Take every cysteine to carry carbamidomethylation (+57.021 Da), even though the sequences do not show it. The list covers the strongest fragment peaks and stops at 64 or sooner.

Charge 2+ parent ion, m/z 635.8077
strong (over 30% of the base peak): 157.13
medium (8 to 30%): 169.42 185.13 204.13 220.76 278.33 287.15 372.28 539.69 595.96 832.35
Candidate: AINSEYQFNGK [60%]
Peak identities: 204.13 = y2, 185.13 = b2, 157.13 = a2

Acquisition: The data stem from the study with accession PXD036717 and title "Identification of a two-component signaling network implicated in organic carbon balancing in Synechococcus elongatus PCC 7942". Taxonomy: Synechococcus elongatus PCC 7942 = FACHB-805. APEX2 proximity labeling with biotin phenol and H2O2, streptavidin enrichment, SDS-PAGE, in-gel trypsin digestion; nanoLC C18 with Easy-nLC 1000, Q Exactive, top-15 DDA with HCD. Sample conditions: strain: PCC 7942; material: cells; genotype: sucrose export strain (CscB-SPS); extract: streptavidin-enriched biotinylated proteins; comparison: NblS-APEX2 bait versus parent strain without fusion. The digest was prepared with trypsin. Recorded on Q Exactive. Where isotope peaks gave a fragment's charge, it was converted to its singly charged m/z.